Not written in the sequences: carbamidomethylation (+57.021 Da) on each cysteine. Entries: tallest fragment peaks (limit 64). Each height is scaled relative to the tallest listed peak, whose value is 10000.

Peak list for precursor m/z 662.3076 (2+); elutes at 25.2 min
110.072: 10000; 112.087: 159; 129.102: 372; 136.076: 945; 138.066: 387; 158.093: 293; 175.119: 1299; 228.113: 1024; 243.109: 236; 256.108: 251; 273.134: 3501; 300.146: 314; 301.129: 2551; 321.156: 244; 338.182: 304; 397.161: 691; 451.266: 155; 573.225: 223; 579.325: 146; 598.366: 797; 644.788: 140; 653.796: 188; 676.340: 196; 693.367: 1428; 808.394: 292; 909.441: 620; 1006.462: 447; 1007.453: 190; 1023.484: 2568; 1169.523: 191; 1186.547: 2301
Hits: {"HYNTDNQIYR": "99%"}
Observed mass: 1322.601 Da
Order taken from the database: none
Fragment annotation: 110.072 -> Imm-H | 112.087 -> Imm-R-NH3 | 136.076 -> Imm-Y | 158.093 -> y1-NH3 | 175.119 -> y1 | 243.109 -> int. NQ | 273.134 -> a2 | 301.129 -> b2 | 321.156 -> y2-NH3 | 338.182 -> y2 | 397.161 -> b3-H2O | 451.266 -> y3 | 579.325 -> y4 | 653.796 -> precursor-NH3++ | 676.340 -> y5-NH3 | 693.367 -> y5 | 808.394 -> y6 | 909.441 -> y7 | 1006.462 -> y8-NH3 | 1023.484 -> y8 | 1169.523 -> y9-NH3 | 1186.547 -> y9

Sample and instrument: Organism: Synechococcus elongatus PCC 7942 = FACHB-805. Digestion: trypsin. The instrument was Q Exactive.